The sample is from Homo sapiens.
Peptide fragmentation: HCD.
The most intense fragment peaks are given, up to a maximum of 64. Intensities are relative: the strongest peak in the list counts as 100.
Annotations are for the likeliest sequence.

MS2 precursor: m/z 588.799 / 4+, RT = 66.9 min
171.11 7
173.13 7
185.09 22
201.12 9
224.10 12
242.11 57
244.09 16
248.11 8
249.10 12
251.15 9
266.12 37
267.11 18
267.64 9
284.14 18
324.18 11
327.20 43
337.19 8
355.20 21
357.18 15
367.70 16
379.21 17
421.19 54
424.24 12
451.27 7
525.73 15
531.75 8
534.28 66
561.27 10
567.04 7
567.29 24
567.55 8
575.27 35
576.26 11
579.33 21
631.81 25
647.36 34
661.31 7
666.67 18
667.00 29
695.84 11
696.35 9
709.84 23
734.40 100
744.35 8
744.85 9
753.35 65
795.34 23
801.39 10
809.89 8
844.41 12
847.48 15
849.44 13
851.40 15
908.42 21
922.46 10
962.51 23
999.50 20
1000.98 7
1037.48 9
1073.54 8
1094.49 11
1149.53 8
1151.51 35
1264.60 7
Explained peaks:
171.11,int. GL
173.13,int. LS-CO
185.09,b2
201.12,int. LS
224.10,b3-H2O
242.11,b3
244.09,int. QD
251.15,int. LH
266.12,y2-H2O
267.11,y2-NH3
267.64,y4²⁺
284.14,y2
324.18,y5²⁺
327.20,a4
337.19,b4-H2O
355.20,b4
357.18,int. IQD
367.70,y6²⁺
379.21,int. LHQ
421.19,y3
424.24,y7²⁺
525.73,b13²⁺
534.28,y4
567.04,y23⁴⁺
575.27,b14²⁺
631.81,b15²⁺
647.36,y5
666.67,y20³⁺
667.00,y20³⁺ M+1
695.84,b16²⁺
734.40,y6
744.35,b17-H2O²⁺
744.85,b17-NH3²⁺
753.35,b17²⁺
801.39,b18-NH3²⁺
809.89,b18²⁺
844.41,b19-H2O²⁺
847.48,y7
849.44,y16²⁺
962.51,y8
999.50,y20²⁺
1073.54,y9-NH3
1149.53,b14
Putative peptide: SPGLGGGEGGSHGVIQDLSILHQH (confidence 0.99)
Modified residues: none; Intensity explained: 77%; Cleavages seen: 15 of 23; Organism: Homo sapiens; Observed mass: 2351.167 Da; Residues whose order the peaks leave open: G5-E8, G9-G13, Q23-H24